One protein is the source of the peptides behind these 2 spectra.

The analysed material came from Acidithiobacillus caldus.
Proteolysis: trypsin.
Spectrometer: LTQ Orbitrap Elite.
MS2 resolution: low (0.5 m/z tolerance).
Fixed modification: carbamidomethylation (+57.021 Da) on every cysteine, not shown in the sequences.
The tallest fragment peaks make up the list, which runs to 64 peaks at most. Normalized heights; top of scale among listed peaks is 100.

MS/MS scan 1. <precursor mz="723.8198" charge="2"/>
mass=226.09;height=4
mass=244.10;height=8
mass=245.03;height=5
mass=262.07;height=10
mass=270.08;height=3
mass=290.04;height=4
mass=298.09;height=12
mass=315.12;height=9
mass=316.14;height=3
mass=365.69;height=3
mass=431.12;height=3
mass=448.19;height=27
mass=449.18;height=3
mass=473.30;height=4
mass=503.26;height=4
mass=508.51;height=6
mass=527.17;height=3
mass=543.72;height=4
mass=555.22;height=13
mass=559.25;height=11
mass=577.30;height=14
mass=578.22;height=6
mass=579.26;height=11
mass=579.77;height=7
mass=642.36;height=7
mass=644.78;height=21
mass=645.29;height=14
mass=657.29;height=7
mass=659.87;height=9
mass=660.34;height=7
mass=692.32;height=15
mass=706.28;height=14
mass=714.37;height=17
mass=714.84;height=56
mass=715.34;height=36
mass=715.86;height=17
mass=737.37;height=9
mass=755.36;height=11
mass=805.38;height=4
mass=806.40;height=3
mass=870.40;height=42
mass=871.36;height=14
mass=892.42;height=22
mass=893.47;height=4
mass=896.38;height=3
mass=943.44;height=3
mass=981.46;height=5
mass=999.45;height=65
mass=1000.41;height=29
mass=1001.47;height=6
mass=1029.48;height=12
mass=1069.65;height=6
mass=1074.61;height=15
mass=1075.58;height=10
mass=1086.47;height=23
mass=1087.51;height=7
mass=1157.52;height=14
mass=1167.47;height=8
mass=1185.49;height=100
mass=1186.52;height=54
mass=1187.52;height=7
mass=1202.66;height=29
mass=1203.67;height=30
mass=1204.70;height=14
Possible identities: {"SAMAGHSIDEWKD": "99%"}
Peak assignments: 448.19 [y3], 577.30 [y4], 692.32 [y5], 805.38 [y6], 892.42 [y7], 1029.48 [y8], 1086.47 [y9], 543.72 [y9++], 1157.52 [y10], 579.26 [y10++], 644.78 [y11++], 290.04 [b3], 555.22 [b6], 642.36 [b7], 755.36 [b8], 870.40 [b9], 999.45 [b10], 1185.49 [b11], 244.10 [y2-H2O], 431.12 [y3-NH3], 559.25 [y4-H2O], 737.37 [b8-H2O], 981.46 [b10-H2O], 1167.47 [b11-H2O], 527.17 [a6], 262.07 [y2 or a3], 714.84 [p-H2O++], 449.18 [y3 M+1], 578.22 [y4 M+1], 871.36 [b9 M+1], 893.47 [y7 M+1], 1000.41 [b10 M+1], 1087.51 [y9 M+1], 1186.52 [b11 M+1]

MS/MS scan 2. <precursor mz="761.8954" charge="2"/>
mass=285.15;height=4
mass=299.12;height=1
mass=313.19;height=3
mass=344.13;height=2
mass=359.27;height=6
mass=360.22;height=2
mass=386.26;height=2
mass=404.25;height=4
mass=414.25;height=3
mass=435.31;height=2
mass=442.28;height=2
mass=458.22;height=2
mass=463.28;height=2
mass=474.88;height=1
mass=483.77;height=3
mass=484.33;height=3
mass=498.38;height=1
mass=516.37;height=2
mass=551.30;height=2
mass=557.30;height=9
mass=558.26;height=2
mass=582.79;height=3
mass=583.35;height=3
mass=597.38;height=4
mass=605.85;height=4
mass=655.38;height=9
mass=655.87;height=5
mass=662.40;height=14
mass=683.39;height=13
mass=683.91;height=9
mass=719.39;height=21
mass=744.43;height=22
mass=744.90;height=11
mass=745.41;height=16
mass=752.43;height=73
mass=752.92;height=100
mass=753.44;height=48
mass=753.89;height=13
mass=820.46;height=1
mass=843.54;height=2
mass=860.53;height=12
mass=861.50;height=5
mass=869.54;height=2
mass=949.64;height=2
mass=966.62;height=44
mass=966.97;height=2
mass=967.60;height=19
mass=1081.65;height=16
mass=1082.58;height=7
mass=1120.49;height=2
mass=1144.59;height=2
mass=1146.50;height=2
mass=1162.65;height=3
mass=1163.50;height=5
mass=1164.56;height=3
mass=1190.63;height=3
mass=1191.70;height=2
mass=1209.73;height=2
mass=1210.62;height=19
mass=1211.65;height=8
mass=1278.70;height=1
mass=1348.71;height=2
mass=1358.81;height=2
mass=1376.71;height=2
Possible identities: {"AAAVEDPHNTIASVK": "99%"}
Peak assignments: 404.25 [y4], 966.62 [y9], 483.77 [y9++], 1081.65 [y10], 1210.62 [y11], 605.85 [y11++], 655.38 [y12++], 313.19 [b4], 557.30 [b6], 1190.63 [b12], 1376.71 [b14], 285.15 [a4], 414.25 [a5], 1162.65 [a12], 752.92 [p-H2O++], 558.26 [b6 M+1], 1082.58 [y10 M+1], 1191.70 [b12 M+1], 1211.65 [y11 M+1]

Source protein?
Chaperone protein HscA homolog (hscA, A0A1E7YJM3).

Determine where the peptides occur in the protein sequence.
AAAVEDPHNTIASVK (73-87), SAMAGHSIDEWKD (609-621).

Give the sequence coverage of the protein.
Covered residues: 28/621 (5%).